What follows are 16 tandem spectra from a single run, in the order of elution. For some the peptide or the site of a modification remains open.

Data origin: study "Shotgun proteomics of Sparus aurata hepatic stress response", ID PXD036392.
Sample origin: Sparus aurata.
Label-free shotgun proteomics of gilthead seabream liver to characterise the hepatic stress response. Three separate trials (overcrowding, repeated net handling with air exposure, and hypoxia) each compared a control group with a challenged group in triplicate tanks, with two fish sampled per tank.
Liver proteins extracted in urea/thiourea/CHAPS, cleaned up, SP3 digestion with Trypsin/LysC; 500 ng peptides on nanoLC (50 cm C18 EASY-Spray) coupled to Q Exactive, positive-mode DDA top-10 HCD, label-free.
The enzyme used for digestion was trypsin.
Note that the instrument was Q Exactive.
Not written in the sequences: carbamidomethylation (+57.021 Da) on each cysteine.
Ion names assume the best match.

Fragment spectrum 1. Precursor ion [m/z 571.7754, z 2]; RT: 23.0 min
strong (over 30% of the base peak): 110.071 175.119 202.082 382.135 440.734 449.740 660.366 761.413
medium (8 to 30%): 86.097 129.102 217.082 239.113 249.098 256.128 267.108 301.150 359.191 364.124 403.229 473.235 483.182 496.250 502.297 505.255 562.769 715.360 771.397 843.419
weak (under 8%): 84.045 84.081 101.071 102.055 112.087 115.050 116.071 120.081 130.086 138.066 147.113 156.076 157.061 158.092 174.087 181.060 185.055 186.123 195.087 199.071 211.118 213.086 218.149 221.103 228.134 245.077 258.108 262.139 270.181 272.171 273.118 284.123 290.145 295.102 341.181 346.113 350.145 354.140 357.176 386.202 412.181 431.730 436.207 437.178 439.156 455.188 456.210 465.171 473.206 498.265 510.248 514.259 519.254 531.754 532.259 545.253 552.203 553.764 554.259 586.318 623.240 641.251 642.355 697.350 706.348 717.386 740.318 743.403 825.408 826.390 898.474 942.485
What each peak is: nothing assigned
Top candidate: no reliable match
Measured neutral mass: 1141.536 Da

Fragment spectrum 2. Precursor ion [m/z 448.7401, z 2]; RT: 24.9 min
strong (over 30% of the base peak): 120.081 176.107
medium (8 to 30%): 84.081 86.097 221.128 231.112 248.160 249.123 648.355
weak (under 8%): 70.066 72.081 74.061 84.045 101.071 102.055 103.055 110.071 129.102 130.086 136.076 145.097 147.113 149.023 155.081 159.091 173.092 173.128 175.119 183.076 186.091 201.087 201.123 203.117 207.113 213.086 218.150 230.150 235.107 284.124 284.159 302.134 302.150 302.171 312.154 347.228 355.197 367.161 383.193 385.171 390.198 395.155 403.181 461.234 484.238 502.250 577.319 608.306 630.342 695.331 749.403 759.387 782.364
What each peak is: y_1 +K 147.113, y_2 +T 248.160, y_3 +V 347.228, y_5 +ET 577.319, y_6 +A 648.355, y_7 +T 749.403, b_2 +FT 249.123, y_1-H2O 129.102, y_1-NH3 130.086, y_2-H2O 230.150, y_6-H2O 630.342, b_2-H2O 231.112, b_3-H2O 302.150, a_2 221.128, int TA-CO 145.097, int TA-H2O 155.081, int TA 173.092, int TV-CO 173.128, int AE-H2O 183.076, int AE 201.087, int TV 201.123, int TAE-H2O 284.124, int TVT-H2O 284.159, int TAE 302.134, int TVT 302.171, int TAET 403.181, Imm-V 72.081, Imm-T 74.061, Imm-E-H2O 84.045, Imm-K-NH3 84.081, Imm-E 102.055, Imm-F 120.081
Top candidate: FTAETVTK
Posterior probability: 99%
Molecular formula: C40H65N9O14
Calculated mass: 895.4651 Da
Measured neutral mass: 895.466 Da
Residues the ladder does not order: E4-T5

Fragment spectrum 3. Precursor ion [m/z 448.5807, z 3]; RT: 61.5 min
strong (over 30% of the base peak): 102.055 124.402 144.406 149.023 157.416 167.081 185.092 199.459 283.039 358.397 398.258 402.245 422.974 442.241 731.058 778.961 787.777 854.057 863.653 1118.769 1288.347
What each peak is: y_3 +LNR 402.245, Imm-E 102.055
Top candidate: TAAAVAAESGILNR
Posterior probability: 60%
Measured neutral mass: 1342.720 Da

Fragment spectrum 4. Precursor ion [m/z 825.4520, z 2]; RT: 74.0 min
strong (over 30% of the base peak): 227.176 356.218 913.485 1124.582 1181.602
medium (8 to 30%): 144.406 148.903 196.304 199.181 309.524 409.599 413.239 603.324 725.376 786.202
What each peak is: y_5 603.324, y_8 +PNV 913.485, y_10 +PN 1124.582, y_11 +G 1181.602, b_2 +LL 227.176, b_3 +E 356.218, a_2 199.181, int LELG 413.239
Top candidate: LLELGPNPNVAQQTR
Posterior probability: 90%
Molecular formula: C71H120N22O23
Calculated mass: 1648.8897 Da
Measured neutral mass: 1648.889 Da
Residues the ladder does not order: P6-N7, P8-V10, A11-R15

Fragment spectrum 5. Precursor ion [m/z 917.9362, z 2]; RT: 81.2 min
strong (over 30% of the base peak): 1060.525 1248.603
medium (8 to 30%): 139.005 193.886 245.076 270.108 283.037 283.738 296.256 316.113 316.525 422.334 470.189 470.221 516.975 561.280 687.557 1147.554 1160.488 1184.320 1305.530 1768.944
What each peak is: y_5 561.280, y_10 1060.525, y_11 +S 1147.554, y_12 +T 1248.603, b_3 +AED 316.113, b_5-H2O 470.189, int ED 245.076
Top candidate: AEDATVTSPAVTMPTMGR
Posterior probability: 90%
Molecular formula: C75H127N21O28S2
Calculated mass: 1833.8601 Da
Measured neutral mass: 1833.858 Da
Residues the ladder does not order: A1-D3, A4-V6, P9-M13, P14-R18

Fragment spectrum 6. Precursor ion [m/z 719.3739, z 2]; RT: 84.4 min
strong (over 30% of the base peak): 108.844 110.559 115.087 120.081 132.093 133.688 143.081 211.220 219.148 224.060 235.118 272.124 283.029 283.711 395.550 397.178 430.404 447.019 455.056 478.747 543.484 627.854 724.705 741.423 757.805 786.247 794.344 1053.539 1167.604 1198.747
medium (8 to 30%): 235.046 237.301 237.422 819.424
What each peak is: y_7 819.424, y_8++ +H 478.747, y_9 +P 1053.539, b_2 +AA 143.081, b_3 +E 272.124, a_2 115.087
Top candidate: AAELPHMDIEALK
Posterior probability: 90%
Molecular formula: C63H104N16O20S
Calculated mass: 1436.7334 Da
Measured neutral mass: 1436.733 Da
Residues the ladder does not order: M7-K13

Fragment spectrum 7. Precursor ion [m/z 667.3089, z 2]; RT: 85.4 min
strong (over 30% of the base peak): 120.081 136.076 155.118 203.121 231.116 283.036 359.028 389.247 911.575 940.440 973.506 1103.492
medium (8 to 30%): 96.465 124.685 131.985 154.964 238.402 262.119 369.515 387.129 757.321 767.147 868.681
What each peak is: y_3 +LTR 389.247, y_8 940.440, y_9 +Y 1103.492, b_2 +VM 231.116, a_2 203.121, Imm-F 120.081, Imm-Y 136.076
Top candidate: VMYSSFDDLTR
Posterior probability: 90%
Molecular formula: C58H88N14O20S
Calculated mass: 1332.6020 Da
Measured neutral mass: 1332.603 Da
Residues the ladder does not order: V1-M2, S4-D8, L9-R11

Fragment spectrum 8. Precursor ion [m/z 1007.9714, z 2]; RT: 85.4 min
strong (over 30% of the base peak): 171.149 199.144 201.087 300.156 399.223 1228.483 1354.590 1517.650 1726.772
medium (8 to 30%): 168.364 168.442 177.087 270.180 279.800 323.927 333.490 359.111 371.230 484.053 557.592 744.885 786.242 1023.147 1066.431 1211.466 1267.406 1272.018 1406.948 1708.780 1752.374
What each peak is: y_2 +SA 177.087, y_12 1354.590, y_13 +Y 1517.650, b_2 +VV 199.144, b_3 +A 270.180, b_4 +E 399.223, a_2 171.149, a_4 371.230, int AE 201.087, int VAE 300.156
Top candidate: VVAEVYDQDRFNSSDLSA
Posterior probability: 90%
Molecular formula: C86H131N23O33
Calculated mass: 2013.9280 Da
Measured neutral mass: 2013.928 Da
Residues the ladder does not order: D7-L16, S17-A18

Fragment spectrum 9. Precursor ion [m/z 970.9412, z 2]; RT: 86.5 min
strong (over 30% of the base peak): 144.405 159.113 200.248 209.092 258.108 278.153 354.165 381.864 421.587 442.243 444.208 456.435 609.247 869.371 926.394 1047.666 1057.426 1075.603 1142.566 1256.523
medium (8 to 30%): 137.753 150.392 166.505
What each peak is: y_2 +MK 278.153, y_5 +TDD 609.247, y_7 +PY 869.371, y_8 +G 926.394, y_9 +M 1057.426, y_11 +AQ 1256.523, b_4 444.208, a_2 159.113, int QE 258.108
Top candidate: SVQELQAQMGPYTDDMK
Posterior probability: 90%
Molecular formula: C81H129N21O30S2
Calculated mass: 1939.8656 Da
Measured neutral mass: 1939.868 Da
Residues the ladder does not order: S1-E4, L5-Q6, A7-Q8, P11-Y12, T13-D15, M16-K17

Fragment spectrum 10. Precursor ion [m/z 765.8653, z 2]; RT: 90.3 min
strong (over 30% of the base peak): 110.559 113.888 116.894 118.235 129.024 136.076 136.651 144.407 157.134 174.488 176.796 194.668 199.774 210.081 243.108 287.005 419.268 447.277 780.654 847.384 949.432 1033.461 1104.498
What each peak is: y_7 847.384, y_9 +AD 1033.461, y_10 +A 1104.498, a_2 157.134, Imm-Y 136.076
Top candidate: LANQAADFYGDAFK
Posterior probability: 60%
Measured neutral mass: 1529.716 Da

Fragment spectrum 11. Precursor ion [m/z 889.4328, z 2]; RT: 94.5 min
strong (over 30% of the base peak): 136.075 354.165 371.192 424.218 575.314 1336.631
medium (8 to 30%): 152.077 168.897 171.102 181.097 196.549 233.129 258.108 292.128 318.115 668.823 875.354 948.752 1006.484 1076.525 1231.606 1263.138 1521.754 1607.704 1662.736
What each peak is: y_5 575.314, y_10 1076.525, y_12 +PY 1336.631, y_12++ 668.823, b_2 +QE 258.108, b_3 +L 371.192, b_3-NH3 354.165, b_4-H2O 424.218, Imm-Y 136.075
Top candidate: QELAPYADSLDSEALR
Posterior probability: 90%
Molecular formula: C76H120N20O29
Calculated mass: 1776.8530 Da
Measured neutral mass: 1776.851 Da
Residues the ladder does not order: Q1-E2, P5-Y6, A7-D11, S12-R16

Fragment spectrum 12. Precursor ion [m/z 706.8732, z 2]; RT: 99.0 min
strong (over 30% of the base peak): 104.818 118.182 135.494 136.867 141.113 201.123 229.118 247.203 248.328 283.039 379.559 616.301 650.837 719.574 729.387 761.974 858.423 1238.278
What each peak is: y_6 616.301, y_7 +L 729.387, y_8 +E 858.423, b_2 +DL 229.118, a_2 201.123
Top candidate: DLLNVELSPGAER
Posterior probability: 90%
Molecular formula: C60H101N17O22
Calculated mass: 1411.7307 Da
Measured neutral mass: 1411.732 Da
Residues the ladder does not order: D1-L2, L3-V5, S8-R13

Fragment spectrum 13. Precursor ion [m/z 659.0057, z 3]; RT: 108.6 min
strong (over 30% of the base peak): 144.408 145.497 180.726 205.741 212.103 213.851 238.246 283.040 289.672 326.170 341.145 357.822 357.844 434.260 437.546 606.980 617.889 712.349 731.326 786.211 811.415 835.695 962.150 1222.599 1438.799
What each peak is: y_4 434.260, y_6 +YD 712.349, y_7 +V 811.415, y_11 1222.599, int PID 326.170, int PNE 341.145
Top candidate: QSPIDIVPNEAVYDSSLK
Posterior probability: 60%
Measured neutral mass: 1973.995 Da

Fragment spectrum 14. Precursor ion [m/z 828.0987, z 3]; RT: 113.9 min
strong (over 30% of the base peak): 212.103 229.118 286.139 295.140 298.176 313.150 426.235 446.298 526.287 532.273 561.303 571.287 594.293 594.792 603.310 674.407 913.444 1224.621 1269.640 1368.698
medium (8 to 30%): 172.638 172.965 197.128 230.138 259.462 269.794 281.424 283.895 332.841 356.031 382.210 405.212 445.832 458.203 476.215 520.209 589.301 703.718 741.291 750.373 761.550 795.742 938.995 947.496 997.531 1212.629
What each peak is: y_4 446.298, y_6 +LD 674.407, y_9 +EGH 997.531, y_11 +SQ 1212.629, y_12 +G 1269.640, y_13 +V 1368.698, y_18++ 947.496, b_4 476.215, b_5 +I 589.301, y_8-NH3++ 426.235, y_18-NH3++ 938.995, b_4-H2O 458.203, b_5-H2O 571.287, a_5 561.303, int PNT-H2O 295.140, int PVT 298.176, int PNT 313.150, int PVTLD 526.287
Top candidate: YPNTIPVTLDVGSQEGHLDSLVK
Posterior probability: 90%
Molecular formula: C110H176N28O37
Calculated mass: 2481.2751 Da
Measured neutral mass: 2481.274 Da
Residues the ladder does not order: Y1-T4, P6-D10, S13-Q14, E15-H17, L18-D19, S20-K23

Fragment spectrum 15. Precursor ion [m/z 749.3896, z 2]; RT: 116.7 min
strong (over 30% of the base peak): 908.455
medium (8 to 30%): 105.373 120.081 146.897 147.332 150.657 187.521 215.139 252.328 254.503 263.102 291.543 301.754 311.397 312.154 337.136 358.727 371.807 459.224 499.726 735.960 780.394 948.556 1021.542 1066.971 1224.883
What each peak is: y_7 780.394, y_9 +GA 908.455, y_10 +L 1021.542, b_2 +FD 263.102, b_4-H2O 459.224, int LT 215.139, Imm-F 120.081
Top candidate: FDLTLGASSVGQFR
Posterior probability: 90%
Molecular formula: C67H104N18O21
Calculated mass: 1496.7623 Da
Measured neutral mass: 1496.765 Da
Residues the ladder does not order: F1-D2, L3-T4, G6-A7, S8-R14

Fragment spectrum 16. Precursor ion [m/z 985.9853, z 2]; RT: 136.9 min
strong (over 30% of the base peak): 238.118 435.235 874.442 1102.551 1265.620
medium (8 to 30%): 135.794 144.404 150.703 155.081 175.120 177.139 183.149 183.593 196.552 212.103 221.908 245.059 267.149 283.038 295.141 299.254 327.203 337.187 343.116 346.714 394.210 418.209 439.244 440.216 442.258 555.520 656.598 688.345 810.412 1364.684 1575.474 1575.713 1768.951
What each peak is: y_1 +R 175.120, y_3 +PY 435.235, y_7 874.442, y_9 +DL 1102.551, y_10 +Y 1265.620, y_11 +V 1364.684, y_14++ +PGT 810.412, b_2 +FF 295.141, y_3-NH3 418.209, b_7-H2O 688.345, a_2 267.149, int GP 155.081, int GPG 212.103, int PLND 440.216
Top candidate: FFGPGTVYDLPLNDPYR
Posterior probability: 99%
Molecular formula: C94H131N21O26
Calculated mass: 1969.9574 Da
Measured neutral mass: 1969.956 Da
Residues the ladder does not order: P4-T6, D9-L10, P11-D14, P15-Y16